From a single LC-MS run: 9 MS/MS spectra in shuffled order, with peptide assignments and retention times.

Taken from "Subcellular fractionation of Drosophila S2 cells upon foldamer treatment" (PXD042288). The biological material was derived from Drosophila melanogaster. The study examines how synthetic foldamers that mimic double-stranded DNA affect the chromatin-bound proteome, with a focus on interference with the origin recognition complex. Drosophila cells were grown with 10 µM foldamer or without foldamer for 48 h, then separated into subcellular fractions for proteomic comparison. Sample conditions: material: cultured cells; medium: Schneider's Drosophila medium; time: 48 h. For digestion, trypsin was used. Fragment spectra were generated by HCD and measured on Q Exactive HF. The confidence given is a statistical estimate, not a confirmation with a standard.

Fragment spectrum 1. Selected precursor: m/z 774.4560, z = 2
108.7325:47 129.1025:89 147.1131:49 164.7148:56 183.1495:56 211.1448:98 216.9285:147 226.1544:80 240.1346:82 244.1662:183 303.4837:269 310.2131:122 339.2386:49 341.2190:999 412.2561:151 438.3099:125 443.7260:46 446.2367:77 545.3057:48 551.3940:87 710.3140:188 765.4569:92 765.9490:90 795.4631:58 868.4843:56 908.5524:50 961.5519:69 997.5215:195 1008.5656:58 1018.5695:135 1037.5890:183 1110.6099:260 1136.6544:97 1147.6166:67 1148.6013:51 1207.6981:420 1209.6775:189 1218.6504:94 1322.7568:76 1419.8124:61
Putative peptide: KPLVIEDIEVAPPK
ID confidence: 99%
Other candidates: -
Fragment matches: 129.1025 is y(1)-H2O | 147.1131 is y(1) | 183.1495 is internal PL-CO | 211.1448 is internal PL | 226.1544 is b(2) | 244.1662 is y(2) | 310.2131 is internal PLV | 339.2386 is b(3) | 341.2190 is y(3) | 412.2561 is y(4) | 438.3099 is b(4) | 551.3940 is b(5) | 765.4569 is precursor-H2O 2+ | 765.9490 is precursor-NH3 2+ | 795.4631 is b(7) | 868.4843 is y(8) | 908.5524 is b(8) | 997.5215 is y(9) | 1037.5890 is b(9) | 1110.6099 is y(10) | 1136.6544 is b(10) | 1207.6981 is b(11) | 1209.6775 is y(11) | 1322.7568 is y(12) | 1419.8124 is y(13)
Eluted at 47.7 min

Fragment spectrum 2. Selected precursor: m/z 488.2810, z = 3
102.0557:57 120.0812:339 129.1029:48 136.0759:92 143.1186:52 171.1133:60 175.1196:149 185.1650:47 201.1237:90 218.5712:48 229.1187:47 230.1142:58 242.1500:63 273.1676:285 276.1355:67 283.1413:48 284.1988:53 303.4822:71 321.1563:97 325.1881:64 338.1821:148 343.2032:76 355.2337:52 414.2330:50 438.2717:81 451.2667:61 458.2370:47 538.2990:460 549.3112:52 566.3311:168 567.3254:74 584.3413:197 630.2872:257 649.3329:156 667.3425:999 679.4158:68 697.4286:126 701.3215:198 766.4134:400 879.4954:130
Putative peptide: LGLATQLVESIYR
ID confidence: 99%
Other candidates: -
Fragment matches: 102.0557 is Imm-E | 136.0759 is Imm-Y | 143.1186 is a(2) | 171.1133 is b(2) | 175.1196 is y(1) | 201.1237 is internal SI | 229.1187 is internal VE | 230.1142 is internal TQ | 242.1500 is internal QL | 284.1988 is b(3) | 321.1563 is y(2)-NH3 | 338.1821 is y(2) | 355.2337 is b(4) | 414.2330 is internal LATQ | 438.2717 is b(5)-H2O | 451.2667 is y(3) | 538.2990 is y(4) | 566.3311 is b(6)-H2O | 584.3413 is b(6) | 649.3329 is y(5)-H2O | 667.3425 is y(5) | 679.4158 is b(7)-H2O | 697.4286 is b(7) | 766.4134 is y(6) | 879.4954 is y(7)
Eluted at 61.0 min

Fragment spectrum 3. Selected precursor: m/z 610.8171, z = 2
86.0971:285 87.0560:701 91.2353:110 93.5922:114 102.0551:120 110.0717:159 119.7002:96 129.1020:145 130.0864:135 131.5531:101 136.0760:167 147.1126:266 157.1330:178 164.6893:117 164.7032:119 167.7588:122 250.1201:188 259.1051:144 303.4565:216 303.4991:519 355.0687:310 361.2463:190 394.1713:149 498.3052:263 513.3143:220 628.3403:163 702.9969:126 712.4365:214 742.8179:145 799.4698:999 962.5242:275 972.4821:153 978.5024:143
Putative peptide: GSNYSTLHTLK
ID confidence: 99%
Other candidates: -
Fragment matches: 86.0971 is Imm-L/I | 87.0560 is Imm-N | 110.0717 is Imm-H | 129.1020 is y(1)-H2O | 130.0864 is y(1)-NH3 | 136.0760 is Imm-Y | 147.1126 is y(1) | 259.1051 is b(3) | 361.2463 is y(3) | 498.3052 is y(4) | 712.4365 is y(6) | 799.4698 is y(7) | 962.5242 is y(8)
Eluted at 29.3 min

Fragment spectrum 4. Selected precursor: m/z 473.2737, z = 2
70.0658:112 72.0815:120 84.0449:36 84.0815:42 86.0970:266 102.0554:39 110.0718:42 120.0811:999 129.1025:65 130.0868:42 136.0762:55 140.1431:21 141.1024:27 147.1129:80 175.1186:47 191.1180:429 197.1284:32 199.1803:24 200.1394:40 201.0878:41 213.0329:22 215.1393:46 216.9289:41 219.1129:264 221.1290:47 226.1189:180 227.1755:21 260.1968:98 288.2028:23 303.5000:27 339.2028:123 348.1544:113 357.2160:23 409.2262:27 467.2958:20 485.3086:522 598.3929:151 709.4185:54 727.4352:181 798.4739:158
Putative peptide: FAELPQLK
ID confidence: 99%
Other candidates: -
Fragment matches: 70.0658 is Imm-P | 84.0449 is Imm-E-H2O | 84.0815 is Imm-K-NH3 | 86.0970 is Imm-L/I | 102.0554 is Imm-E | 120.0811 is Imm-F | 129.1025 is y(1)-H2O | 130.0868 is y(1)-NH3 | 147.1129 is y(1) | 191.1180 is a(2) | 201.0878 is internal AE | 219.1129 is b(2) | 226.1189 is internal PQ | 260.1968 is y(2) | 339.2028 is internal LPQ | 348.1544 is b(3) | 467.2958 is y(4)-H2O | 485.3086 is y(4) | 598.3929 is y(5) | 709.4185 is y(6)-H2O | 727.4352 is y(6) | 798.4739 is y(7)
Eluted at 45.4 min

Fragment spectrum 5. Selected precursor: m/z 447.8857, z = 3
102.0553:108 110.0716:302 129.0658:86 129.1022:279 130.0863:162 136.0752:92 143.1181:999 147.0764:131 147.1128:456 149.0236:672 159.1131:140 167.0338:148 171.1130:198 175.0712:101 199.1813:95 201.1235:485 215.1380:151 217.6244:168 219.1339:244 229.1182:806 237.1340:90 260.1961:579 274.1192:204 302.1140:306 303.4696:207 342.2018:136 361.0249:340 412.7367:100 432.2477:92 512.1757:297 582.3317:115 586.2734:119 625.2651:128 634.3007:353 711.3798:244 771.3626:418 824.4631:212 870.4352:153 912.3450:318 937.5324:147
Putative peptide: AVDWVHSDGDLK
ID confidence: 99%
Other candidates: -
Fragment matches: 110.0716 is Imm-H | 129.1022 is y(1)-H2O | 130.0863 is y(1)-NH3 | 143.1181 is a(2) | 147.1128 is y(1) | 171.1130 is b(2) | 260.1961 is y(2) | 432.2477 is y(4) | 586.2734 is y(10) 2+ | 634.3007 is y(6) | 771.3626 is y(7) | 870.4352 is y(8)
Eluted at 38.1 min

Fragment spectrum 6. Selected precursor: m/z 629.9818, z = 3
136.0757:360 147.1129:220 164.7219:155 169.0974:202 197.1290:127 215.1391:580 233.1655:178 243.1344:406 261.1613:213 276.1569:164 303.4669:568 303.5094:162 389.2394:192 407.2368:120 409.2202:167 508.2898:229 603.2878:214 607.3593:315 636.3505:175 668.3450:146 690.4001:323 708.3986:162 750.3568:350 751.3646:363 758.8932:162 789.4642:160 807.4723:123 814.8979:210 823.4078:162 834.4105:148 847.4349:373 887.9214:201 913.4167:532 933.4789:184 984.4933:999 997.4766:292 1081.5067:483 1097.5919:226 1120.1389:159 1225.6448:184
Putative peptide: LEEYQQIHSELELEK
ID confidence: 99%
Other candidates: -
Fragment matches: 136.0757 is Imm-Y | 147.1129 is y(1) | 215.1391 is a(2) | 243.1344 is b(2) | 276.1569 is y(2) | 389.2394 is y(3) | 668.3450 is y(11)-H2O 2+ | 750.3568 is b(12) 2+ | 758.8932 is y(12) 2+ | 814.8979 is y(13)-NH3 2+ | 823.4078 is y(13) 2+ | 847.4349 is y(7) | 887.9214 is y(14) 2+ | 984.4933 is y(8) | 1097.5919 is y(9) | 1225.6448 is y(10)
Eluted at 45.2 min

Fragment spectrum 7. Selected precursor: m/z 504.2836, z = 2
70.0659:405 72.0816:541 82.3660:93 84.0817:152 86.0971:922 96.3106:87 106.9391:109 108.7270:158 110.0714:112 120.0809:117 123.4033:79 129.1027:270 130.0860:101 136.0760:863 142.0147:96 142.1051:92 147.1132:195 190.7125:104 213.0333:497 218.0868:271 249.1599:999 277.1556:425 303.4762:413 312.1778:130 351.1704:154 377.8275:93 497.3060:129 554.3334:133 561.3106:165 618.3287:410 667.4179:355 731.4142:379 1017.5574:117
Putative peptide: YLLGPLGM(ox)K
ID confidence: 99%
Other candidates: -
Fragment matches: 70.0659 is Imm-P | 84.0817 is Imm-K-NH3 | 86.0971 is Imm-L/I | 129.1027 is y(1)-H2O | 130.0860 is y(1)-NH3 | 136.0760 is Imm-Y | 147.1132 is y(1) | 249.1599 is a(2) | 277.1556 is b(2) | 351.1704 is y(3) | 497.3060 is y(5)-CH4SO | 554.3334 is y(6)-CH4SO | 561.3106 is y(5) | 618.3287 is y(6) | 667.4179 is y(7)-CH4SO | 731.4142 is y(7)
Eluted at 46.2 min

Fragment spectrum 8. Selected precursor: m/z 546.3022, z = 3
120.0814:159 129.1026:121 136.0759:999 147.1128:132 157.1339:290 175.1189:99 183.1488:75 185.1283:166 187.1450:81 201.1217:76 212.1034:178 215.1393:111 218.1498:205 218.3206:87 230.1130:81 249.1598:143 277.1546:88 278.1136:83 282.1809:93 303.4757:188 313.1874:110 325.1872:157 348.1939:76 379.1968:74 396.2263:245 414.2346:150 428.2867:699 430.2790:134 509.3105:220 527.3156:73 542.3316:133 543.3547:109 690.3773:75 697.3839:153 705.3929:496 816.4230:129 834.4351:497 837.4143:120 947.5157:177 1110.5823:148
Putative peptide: ALQTIYLEYNPLAK
ID confidence: 99%
Other candidates: -
Fragment matches: 129.1026 is y(1)-H2O | 136.0759 is Imm-Y | 147.1128 is y(1) | 157.1339 is a(2) | 185.1283 is b(2) | 187.1450 is internal TI-CO | 201.1217 is y(2)-NH3 | 212.1034 is internal NP | 215.1393 is internal TI | 218.1498 is y(2) | 230.1130 is internal QT | 249.1598 is internal IY-CO | 277.1546 is internal IY | 278.1136 is internal YN | 282.1809 is internal PLA | 313.1874 is b(3) | 325.1872 is internal NPL | 396.2263 is b(4)-H2O | 414.2346 is b(4) | 428.2867 is y(4) | 509.3105 is b(5)-H2O | 527.3156 is b(5) | 542.3316 is y(5) | 690.3773 is b(6) | 705.3929 is y(6) | 816.4230 is y(7)-H2O | 834.4351 is y(7) | 947.5157 is y(8) | 1110.5823 is y(9)
Eluted at 58.3 min

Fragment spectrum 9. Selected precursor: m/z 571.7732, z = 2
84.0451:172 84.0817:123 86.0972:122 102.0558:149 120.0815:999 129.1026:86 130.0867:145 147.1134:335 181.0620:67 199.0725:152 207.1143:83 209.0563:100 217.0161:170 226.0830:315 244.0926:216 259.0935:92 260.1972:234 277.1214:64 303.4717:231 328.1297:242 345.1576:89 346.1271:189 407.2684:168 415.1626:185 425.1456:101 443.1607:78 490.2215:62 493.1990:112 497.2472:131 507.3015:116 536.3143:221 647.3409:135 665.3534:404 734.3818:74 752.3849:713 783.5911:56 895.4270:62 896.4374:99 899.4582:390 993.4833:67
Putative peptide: ENFSEEFLK
ID confidence: 99%
Other candidates: -
Fragment matches: 84.0451 is Imm-E-H2O | 84.0817 is Imm-K-NH3 | 86.0972 is Imm-L/I | 102.0558 is a(1) | 120.0815 is Imm-F | 129.1026 is y(1)-H2O | 130.0867 is y(1)-NH3 | 147.1134 is y(1) | 226.0830 is b(2)-H2O | 244.0926 is b(2) | 259.0935 is internal EE | 260.1972 is y(2) | 277.1214 is internal EF | 346.1271 is internal SEE | 407.2684 is y(3) | 493.1990 is internal FSEE | 536.3143 is y(4) | 647.3409 is y(5)-H2O | 665.3534 is y(5) | 734.3818 is y(6)-H2O | 752.3849 is y(6) | 899.4582 is y(7)
Eluted at 47.9 min